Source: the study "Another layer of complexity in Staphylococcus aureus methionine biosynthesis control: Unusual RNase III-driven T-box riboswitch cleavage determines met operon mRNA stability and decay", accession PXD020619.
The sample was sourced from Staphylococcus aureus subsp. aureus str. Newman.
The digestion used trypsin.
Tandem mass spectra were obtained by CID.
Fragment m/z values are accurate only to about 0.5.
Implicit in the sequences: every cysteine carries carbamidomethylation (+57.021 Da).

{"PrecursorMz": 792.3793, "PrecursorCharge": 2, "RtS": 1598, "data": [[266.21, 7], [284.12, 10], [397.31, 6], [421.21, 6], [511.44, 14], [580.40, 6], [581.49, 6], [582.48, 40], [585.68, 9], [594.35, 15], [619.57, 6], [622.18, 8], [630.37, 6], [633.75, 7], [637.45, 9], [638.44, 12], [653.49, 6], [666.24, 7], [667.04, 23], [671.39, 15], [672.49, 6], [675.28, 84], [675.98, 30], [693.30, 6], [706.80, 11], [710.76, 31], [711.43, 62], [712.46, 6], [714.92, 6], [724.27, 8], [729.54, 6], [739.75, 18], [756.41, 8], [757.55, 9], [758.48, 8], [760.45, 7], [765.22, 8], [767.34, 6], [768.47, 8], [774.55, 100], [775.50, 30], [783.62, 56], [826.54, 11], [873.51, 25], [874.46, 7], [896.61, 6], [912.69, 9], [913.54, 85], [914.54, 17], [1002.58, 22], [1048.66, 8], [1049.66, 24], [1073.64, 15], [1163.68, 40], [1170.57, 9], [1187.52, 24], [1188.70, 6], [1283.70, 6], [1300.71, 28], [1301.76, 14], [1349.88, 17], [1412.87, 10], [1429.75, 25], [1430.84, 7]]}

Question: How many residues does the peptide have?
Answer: 14 residues long.

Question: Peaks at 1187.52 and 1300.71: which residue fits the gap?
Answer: The residue matching the gap of 113.19 is leucine or isoleucine (L/I), residue mass 113.08.

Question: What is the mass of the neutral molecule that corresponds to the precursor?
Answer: 1582.744 Da = 2 × (m/z − 1.00728).

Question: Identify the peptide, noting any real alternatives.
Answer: YAGENK(+8)SDEANIEK(+8) (confidence 0.99)

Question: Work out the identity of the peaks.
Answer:
y2-H2O	266.21
y3	397.31
b4	421.21
y4	511.44
y5	582.48
b11^2+	594.35
b6-H2O	653.49
b6	671.39
b6 isotope	672.49
y12^2+	675.28
y13^2+	710.76
y6	711.43
y6 isotope	712.46
b7	758.48
parent-H2O^2+	783.62
y7	826.54
b8	873.51
b8 isotope	874.46
y8-NH3	896.61
y8	913.54
y8 isotope	914.54
b9	1002.58
y9	1049.66
b10	1073.64
y10	1163.68
b11-NH3	1170.57
b11	1187.52
b11 isotope	1188.70
b12-NH3	1283.70
b12	1300.71
b12 isotope	1301.76
y12	1349.88
b13	1429.75
b13 isotope	1430.84

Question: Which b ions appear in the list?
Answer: b4, b6, b7, b8, b9, b10, b11, b12 and b13.